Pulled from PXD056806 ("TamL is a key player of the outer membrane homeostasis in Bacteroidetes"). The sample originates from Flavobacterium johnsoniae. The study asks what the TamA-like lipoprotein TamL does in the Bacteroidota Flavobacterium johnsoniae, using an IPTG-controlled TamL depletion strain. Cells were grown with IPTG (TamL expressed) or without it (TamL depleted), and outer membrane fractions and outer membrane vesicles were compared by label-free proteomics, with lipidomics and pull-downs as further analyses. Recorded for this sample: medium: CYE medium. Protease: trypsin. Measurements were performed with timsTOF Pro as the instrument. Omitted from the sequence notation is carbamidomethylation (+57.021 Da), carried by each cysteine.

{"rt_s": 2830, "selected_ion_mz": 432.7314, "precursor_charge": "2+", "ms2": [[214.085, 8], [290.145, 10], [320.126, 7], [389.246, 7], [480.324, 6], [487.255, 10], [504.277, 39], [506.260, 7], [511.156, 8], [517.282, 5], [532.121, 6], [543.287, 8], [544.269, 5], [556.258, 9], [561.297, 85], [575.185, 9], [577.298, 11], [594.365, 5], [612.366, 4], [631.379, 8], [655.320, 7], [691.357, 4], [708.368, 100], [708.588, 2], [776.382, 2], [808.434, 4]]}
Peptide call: GVFGDLTR (confidence 99%)
Monoisotopic mass: 863.4501 Da; Bond coverage: 4 of 7; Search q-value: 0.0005; Protein: Phenylalanine--tRNA ligase alpha subunit (pheS, A5FLW1); Precursor neutral mass: 863.448 Da
Matched peaks: y6 708.37, y5 561.30, y4 504.28, y4-NH3 487.26, y5-H2O 543.29, y3 389.25, int(FGD) 320.13, y5-NH3 544.27